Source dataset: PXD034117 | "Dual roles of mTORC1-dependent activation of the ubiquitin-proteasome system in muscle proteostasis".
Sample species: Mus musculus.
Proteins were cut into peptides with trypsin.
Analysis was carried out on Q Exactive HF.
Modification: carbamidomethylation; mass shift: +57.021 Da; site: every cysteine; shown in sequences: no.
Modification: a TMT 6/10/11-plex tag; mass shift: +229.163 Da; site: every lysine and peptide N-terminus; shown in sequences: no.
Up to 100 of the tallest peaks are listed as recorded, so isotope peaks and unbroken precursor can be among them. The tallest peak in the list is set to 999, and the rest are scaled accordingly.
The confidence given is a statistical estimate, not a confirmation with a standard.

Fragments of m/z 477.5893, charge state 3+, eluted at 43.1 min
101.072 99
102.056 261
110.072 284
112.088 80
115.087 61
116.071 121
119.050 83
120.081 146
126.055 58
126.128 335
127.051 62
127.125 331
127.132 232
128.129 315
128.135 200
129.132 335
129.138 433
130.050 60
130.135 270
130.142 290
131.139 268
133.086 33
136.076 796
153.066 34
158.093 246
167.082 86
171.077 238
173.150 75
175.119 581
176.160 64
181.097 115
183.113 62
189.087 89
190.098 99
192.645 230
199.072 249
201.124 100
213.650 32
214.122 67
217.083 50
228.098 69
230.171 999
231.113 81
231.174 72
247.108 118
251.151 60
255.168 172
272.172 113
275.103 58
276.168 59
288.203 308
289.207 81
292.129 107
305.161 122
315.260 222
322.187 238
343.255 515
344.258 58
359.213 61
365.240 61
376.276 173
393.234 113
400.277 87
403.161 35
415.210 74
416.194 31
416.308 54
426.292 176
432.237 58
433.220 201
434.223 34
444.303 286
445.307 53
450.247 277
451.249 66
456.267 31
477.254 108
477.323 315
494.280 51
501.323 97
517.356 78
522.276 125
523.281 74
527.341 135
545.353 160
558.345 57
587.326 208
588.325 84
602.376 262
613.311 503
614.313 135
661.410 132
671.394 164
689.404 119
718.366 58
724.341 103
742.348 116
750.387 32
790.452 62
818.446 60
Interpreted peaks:
175.119  y1+ +R
322.187  y2+ +F
450.247  y3+ +Q
613.311  y4+ +Y
742.348  y5+ +E
343.255  b1+ +L
444.303  b2+ +T
545.353  b3+ +T
602.376  b4+ +G
689.404  b5+ +S
818.446  b6+ +E
158.093  y1-NH3+
305.161  y2-NH3+
432.237  y3-H2O+
433.220  y3-NH3+
724.341  y5-H2O+
426.292  b2-H2O+
527.341  b3-H2O+
671.394  b5-H2O+
315.260  a1+
416.308  a2+
517.356  a3+
661.410  a5+
790.452  a6+
189.087  internal-SE-CO
199.072  internal-SE-H2O
217.083  internal-SE
292.129  internal-YQ
101.072  immonium Q
102.056  immonium E
112.088  immonium R-NH3
120.081  immonium F
136.076  immonium Y
230.171  cleaved tag
126.128  reporter
127.125  reporter
127.132  reporter
128.129  reporter
128.135  reporter
129.132  reporter
129.138  reporter
130.135  reporter
130.142  reporter
131.139  reporter
231.174  cleaved tag isotope
344.258  b1+ isotope
434.223  y3-NH3+ isotope
445.307  b2+ isotope
451.249  y3+ isotope
614.313  y4+ isotope
Best hit: LTTGSEYQFR (99%)
Formula: C61[13C]4H100N15[15N]O20
Calculated mass: 1429.7404 Da
Intensity explained: 69%
Bond coverage: 9 of 9
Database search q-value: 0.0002
Protein's organism: Mus musculus
Measured neutral mass: 1429.746 Da